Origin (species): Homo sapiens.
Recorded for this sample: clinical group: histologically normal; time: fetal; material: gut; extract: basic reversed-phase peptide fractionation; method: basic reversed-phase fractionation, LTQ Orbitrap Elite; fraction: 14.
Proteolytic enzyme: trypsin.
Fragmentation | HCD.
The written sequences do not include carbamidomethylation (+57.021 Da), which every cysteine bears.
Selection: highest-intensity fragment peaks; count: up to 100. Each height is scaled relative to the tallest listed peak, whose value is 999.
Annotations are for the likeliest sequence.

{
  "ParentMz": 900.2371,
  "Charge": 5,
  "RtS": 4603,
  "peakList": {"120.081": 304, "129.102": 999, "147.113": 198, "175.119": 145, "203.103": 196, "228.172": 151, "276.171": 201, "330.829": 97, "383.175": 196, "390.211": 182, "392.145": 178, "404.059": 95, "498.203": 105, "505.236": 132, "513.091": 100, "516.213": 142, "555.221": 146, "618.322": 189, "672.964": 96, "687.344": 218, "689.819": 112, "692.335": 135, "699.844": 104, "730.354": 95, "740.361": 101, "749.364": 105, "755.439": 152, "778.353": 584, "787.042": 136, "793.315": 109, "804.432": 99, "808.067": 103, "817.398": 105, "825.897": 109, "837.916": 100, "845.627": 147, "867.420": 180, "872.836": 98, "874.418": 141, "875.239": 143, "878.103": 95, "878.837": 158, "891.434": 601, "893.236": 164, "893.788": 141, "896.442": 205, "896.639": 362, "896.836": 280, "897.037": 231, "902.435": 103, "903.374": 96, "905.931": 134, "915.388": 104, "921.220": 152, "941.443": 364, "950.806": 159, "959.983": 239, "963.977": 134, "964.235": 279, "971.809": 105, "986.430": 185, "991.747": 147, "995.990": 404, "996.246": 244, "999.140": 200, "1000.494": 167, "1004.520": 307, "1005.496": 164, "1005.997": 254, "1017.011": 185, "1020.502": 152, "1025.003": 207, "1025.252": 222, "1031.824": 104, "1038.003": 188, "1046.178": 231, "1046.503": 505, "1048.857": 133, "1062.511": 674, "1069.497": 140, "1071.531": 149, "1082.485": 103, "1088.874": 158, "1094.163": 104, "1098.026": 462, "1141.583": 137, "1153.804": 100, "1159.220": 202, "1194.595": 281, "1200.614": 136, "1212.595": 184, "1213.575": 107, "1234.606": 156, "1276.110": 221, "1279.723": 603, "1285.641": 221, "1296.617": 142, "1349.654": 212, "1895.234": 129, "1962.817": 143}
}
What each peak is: 120.081 [immonium F], 175.119 [y1], 276.171 [y2], 390.211 [y3], 505.236 [y4], 618.322 [y5], 778.353 [y6], 808.067 [y20^3], 845.627 [y37^5], 874.418 [y7-NH3], 891.434 [y7], 896.639 [parent-H2O^5], 896.836 [parent-NH3^5], 897.037 [parent-NH3^5 iso1], 905.931 [y14^2], 941.443 [y15^2], 1000.494 [y25^3], 1004.520 [y8], 1005.496 [y16^2], 1005.997 [y16^2 iso1], 1046.178 [y26^3], 1062.511 [y17^2], 1088.874 [y27^3], 1098.026 [y18^2], 1194.595 [y30^3], 1276.110 [y21^2], 1296.617 [y10], 1349.654 [y22^2]
Best hit: CLKDGAGDVAFVKHSTIFENLANKADRDQYELLCLDNTR (prob. 90%)
Modifications: only the fixed ones
Elemental formula: C193H306N56O64S2
Calculated monoisotopic mass: 4496.1853 Da
Precursor mass error: -8.0 ppm
Backbone bonds with an ion: 22 of 38
Organism: Homo sapiens
Observed mass: 4496.149 Da
Order not fixed by the main ion series: C1-L2, K3-V9, A10-V12, S15-I17, N20-L21, D26-Q29, Y30-E31